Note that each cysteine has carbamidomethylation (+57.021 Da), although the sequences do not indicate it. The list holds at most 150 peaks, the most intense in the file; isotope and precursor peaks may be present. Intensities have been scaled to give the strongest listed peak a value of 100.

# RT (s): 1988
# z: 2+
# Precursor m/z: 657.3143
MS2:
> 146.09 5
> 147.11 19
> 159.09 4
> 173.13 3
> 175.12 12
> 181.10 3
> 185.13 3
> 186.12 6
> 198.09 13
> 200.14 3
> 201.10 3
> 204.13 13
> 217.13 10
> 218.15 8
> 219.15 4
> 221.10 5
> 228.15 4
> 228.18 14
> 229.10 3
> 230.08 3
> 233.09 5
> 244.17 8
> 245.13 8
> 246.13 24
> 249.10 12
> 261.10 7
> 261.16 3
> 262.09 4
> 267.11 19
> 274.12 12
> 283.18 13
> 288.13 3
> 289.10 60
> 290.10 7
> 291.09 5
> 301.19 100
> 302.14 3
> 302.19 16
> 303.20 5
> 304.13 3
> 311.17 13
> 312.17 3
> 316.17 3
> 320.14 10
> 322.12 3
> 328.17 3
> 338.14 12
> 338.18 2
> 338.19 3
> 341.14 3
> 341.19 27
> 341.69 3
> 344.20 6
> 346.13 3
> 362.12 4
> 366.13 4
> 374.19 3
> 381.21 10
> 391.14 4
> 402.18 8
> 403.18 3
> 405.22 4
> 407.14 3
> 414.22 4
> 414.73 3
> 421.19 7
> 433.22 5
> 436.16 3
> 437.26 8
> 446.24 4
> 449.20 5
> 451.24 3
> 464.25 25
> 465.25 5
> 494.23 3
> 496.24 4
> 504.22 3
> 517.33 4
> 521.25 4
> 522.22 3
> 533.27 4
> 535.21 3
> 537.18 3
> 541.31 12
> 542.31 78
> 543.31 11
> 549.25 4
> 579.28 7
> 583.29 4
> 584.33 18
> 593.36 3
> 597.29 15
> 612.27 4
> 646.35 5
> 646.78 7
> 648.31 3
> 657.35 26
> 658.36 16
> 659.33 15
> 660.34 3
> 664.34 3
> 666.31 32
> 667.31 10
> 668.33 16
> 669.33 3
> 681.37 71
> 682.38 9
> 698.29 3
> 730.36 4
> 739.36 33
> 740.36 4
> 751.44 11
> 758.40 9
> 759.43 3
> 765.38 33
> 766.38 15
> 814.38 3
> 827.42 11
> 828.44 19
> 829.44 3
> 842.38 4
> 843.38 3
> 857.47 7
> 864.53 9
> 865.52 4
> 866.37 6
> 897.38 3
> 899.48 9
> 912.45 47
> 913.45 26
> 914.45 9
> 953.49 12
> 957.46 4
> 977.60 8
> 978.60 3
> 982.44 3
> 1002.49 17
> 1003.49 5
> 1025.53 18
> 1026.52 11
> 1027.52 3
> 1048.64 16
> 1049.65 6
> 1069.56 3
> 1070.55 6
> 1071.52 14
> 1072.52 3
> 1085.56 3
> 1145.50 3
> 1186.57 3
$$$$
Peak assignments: 147.11 y1, 204.13 y2, 301.19 y3, 464.25 y4, 579.28 y5, 666.31 y6, 765.38 y7, 912.45 y8, 1025.53 y9, 289.10 b3, 402.18 b4, 549.25 b5, 186.12 y2-H2O, 283.18 y3-H2O, 446.24 y4-H2O, 374.19 y7-H2O(2+), 261.10 a3, 521.25 a5, 366.13 int. SDY, 421.19 int. CLF, 449.20 int. FVSD, 290.10 b3 M+1, 302.19 y3 M+1, 403.18 b4 M+1, 465.25 y4 M+1, 667.31 y6 M+1, 766.38 y7 M+1, 913.45 y8 M+1, 914.45 y8 M+2
Top candidate: GACLFVSDYPGK
P(correct): 99%
PTMs: only the fixed ones
Share of listed intensity explained: 34%
Protein: ADAM metallopeptidase domain 18 (LOC100056890, A0A9L0R357)
Species: Equus caballus
Probable co-eluting peptide: EHALLAYTLGVK [z=2] - 267.11 b2, 303.20 y3, 517.33 y5, 751.44 y7, 864.53 y8, 977.60 y9, 1048.64 y10

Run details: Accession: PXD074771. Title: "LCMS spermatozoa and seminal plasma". Derived from Equus caballus. Digestion was done with trypsin. The peptide ions were fragmented by HCD; the mass spectrometer was Q Exactive HF.